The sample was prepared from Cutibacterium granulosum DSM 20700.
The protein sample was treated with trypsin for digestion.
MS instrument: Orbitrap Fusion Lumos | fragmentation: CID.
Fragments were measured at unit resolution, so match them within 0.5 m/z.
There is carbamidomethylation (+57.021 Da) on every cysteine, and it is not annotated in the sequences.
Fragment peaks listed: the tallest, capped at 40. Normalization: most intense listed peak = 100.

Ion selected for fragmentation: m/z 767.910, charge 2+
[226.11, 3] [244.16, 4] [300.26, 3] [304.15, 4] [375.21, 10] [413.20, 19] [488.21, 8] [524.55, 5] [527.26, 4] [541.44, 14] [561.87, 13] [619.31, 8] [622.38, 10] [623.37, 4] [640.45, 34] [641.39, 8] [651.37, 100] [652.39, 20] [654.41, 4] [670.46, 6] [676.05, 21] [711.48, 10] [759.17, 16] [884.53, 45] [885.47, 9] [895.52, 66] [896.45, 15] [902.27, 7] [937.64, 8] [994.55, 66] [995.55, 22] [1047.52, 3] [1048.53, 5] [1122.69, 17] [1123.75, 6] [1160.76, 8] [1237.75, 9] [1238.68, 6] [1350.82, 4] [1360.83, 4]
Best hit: IALDKVEDYLAER
Reliability: 0.99
PTMs: none
Molecular formula: C68H111N17O23
Calculated mass: 1533.8039 Da
Explained intensity: 91%
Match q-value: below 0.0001
Protein match: Glycine--tRNA ligase (glyQS, U1GP05)
Protein positions: 447-459
Measured neutral mass: 1533.805 Da
Peak labels: 304.15 [y2]; 375.21 [y3]; 413.20 [b4]; 488.21 [y4]; 541.44 [b5]; 561.87 [y9²⁺]; 619.31 [y10²⁺]; 622.38 [b6-H2O]; 640.45 [b6]; 641.39 [b6+i]; 651.37 [y5]; 652.39 [y5+i]; 676.05 [y11²⁺]; 711.48 [y12²⁺]; 759.17 [p-H2O²⁺]; 884.53 [b8]; 885.47 [b8+i]; 895.52 [y7]; 896.45 [y7+i]; 994.55 [y8]; 995.55 [y8+i]; 1047.52 [b9]; 1122.69 [y9]; 1123.75 [y9+i]; 1160.76 [b10]; 1237.75 [y10]; 1238.68 [y10+i]; 1350.82 [y11]; 1360.83 [b12]